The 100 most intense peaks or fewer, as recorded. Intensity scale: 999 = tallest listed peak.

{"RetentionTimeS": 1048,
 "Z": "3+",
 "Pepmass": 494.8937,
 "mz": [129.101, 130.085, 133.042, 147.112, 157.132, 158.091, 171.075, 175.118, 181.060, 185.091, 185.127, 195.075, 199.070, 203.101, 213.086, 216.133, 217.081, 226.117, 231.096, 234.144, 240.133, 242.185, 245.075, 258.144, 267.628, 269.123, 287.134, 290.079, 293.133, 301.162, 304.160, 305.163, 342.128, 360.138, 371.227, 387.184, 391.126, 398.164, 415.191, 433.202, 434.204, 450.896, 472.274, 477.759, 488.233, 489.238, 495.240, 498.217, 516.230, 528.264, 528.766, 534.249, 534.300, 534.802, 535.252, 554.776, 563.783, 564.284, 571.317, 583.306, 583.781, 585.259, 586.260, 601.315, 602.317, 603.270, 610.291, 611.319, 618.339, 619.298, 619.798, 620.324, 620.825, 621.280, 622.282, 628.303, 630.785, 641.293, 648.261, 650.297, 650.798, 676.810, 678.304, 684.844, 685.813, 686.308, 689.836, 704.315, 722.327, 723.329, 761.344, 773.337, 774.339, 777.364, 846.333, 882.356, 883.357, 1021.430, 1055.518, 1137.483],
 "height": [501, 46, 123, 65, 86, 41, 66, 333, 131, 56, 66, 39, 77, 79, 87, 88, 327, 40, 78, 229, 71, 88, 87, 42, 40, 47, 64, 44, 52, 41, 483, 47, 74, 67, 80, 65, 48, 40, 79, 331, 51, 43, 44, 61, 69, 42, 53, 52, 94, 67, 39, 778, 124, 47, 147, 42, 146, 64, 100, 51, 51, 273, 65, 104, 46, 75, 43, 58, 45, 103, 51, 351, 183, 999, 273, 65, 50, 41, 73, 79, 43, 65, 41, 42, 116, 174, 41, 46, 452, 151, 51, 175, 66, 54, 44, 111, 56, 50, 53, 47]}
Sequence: IKETEC[Carbamidomethyl]TSTQ[Deamidated]ER (0.99)
Modifications: carbamidomethylation on C6 and deamidation on Q10
Calculated monoisotopic mass: 1481.6668 Da
Mass error: -5.1 ppm
Intensity explained: 51%
Bonds covered: 10 of 11
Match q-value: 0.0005
Protein: Neutrophilic granule protein (Ngp, O08692)
Protein positions: 71-82
Order taken from the database: I1-K2
Assigned peaks: 133.042: immonium C(cam); 158.091: y1-NH3; 175.118: y1; 203.101: int ET-CO; 213.086: int ET-H2O; 231.096: int ET; 240.133: int KE-H2O; 242.185: b2; 258.144: int KE; 267.628: y4(2+); 287.134: y2-NH3; 290.079: int EC[Carbamidomethyl]; 301.162: b5(2+); 304.160: y2; 305.163: y2 M+1; 342.128: int ETE-H2O; 360.138: int ETE; 371.227: b3; 391.126: int TEC[Carbamidomethyl]; 415.191: y3-H2O; 433.202: y3; 434.204: y3 M+1; 472.274: b4; 488.233: int KETE; 489.238: int KETE M+1; 534.249: y4; 535.252: y4 M+1; 583.306: b5-H2O; 601.315: b5; 602.317: b5 M+1; 603.270: y5-H2O; 621.280: y5; 622.282: y5 M+1; 704.315: y6-H2O; 722.327: y6; 723.329: y6 M+1; 761.344: b6; 882.356: y7; 883.357: y7 M+1

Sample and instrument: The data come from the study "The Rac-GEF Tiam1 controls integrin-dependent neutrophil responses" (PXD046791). Species sampled: Mus musculus. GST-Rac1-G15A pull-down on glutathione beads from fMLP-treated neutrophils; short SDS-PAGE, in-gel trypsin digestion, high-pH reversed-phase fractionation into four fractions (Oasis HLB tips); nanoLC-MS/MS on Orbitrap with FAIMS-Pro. Conditions of this sample: material: neutrophils; treatment: fMLP; bait GST-Rac1-G15A; extract: GST-Rac1-G15A pull-down, high-pH reversed-phase fractions. Protease for the digest: trypsin. Instrument = Orbitrap Fusion Lumos; fragmentation = HCD.